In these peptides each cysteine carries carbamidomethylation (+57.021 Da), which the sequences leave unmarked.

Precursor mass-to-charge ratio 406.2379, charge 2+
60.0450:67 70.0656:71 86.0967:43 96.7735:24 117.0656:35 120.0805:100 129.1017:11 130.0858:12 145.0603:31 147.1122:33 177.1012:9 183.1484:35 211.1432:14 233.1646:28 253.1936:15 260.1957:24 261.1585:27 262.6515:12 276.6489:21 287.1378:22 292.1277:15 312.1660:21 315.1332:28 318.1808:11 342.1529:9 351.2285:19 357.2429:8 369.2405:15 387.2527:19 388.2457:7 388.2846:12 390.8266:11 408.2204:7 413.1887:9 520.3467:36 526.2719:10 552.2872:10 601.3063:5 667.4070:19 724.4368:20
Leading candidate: SGFLFIK
Probability correct: 99%
Close rivals: n/a
PTMs: none; Formula: C41H62N8O9; Error: -3.4 ppm; Matched intensity: 53%; Bond coverage: 5 of 6; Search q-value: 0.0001; Order not fixed by the main ion series: L4-F5
Annotation:
m/z 60.0450: a1
m/z 86.0967: Imm-L/I
m/z 117.0656: a2
m/z 120.0805: Imm-F
m/z 129.1017: y1-H2O
m/z 130.0858: y1-NH3
m/z 145.0603: b2
m/z 147.1122: y1
m/z 233.1646: int FL-CO
m/z 260.1957: y2
m/z 261.1585: int FL
m/z 292.1277: b3
m/z 318.1808: int GFL
m/z 520.3467: y4
m/z 724.4368: y6

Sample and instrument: Recorded for this sample: organism: Synechococcus; treatment: cyanophage infection. The enzyme used for digestion was trypsin. Instrument: Q Exactive (fragmentation by HCD).